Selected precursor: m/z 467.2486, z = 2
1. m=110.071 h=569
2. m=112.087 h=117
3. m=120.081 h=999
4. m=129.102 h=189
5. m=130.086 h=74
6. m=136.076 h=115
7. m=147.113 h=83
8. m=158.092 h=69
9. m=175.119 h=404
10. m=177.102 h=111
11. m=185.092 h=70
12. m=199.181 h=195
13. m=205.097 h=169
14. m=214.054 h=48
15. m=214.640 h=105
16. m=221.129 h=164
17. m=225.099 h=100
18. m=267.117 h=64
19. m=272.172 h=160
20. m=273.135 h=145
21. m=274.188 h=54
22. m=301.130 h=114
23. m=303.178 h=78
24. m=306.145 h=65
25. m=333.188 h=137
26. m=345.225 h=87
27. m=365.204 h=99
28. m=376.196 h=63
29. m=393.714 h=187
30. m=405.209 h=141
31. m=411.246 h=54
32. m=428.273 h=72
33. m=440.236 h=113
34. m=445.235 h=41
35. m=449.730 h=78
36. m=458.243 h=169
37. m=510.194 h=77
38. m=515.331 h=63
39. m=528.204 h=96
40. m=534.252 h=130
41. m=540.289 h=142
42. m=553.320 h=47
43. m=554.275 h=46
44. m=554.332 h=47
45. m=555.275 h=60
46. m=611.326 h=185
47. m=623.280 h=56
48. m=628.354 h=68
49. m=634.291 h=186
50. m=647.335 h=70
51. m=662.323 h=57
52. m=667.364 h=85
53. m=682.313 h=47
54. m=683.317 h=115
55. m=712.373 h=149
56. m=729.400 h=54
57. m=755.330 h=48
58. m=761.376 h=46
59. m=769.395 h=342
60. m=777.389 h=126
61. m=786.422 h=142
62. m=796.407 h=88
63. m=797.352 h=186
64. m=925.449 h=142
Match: FGTAERPR
Estimated probability: 99%
Modifications: none; Calculated monoisotopic mass: 932.4828 Da; Matched intensity: 45%; Backbone bonds with an ion: 6 of 7; Peptide ends: one end was not made by the enzyme
Peak identities:
112.087 → immonium R-17
120.081 → immonium F
158.092 → y1-17
175.119 → y1
177.102 → a2
205.097 → b2
272.172 → y2
306.145 → b3
365.204 → y6^2
393.714 → y7^2
411.246 → y3-17
428.273 → y3
458.243 → p-18^2
540.289 → y4-17
611.326 → y5-17
628.354 → y5
662.323 → b6
712.373 → y6-17
729.400 → y6
769.395 → y7-17
786.422 → y7

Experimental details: Proteolytic enzyme: trypsin. Peptides were fragmented with HCD and the spectra were recorded on Orbitrap Exploris 480.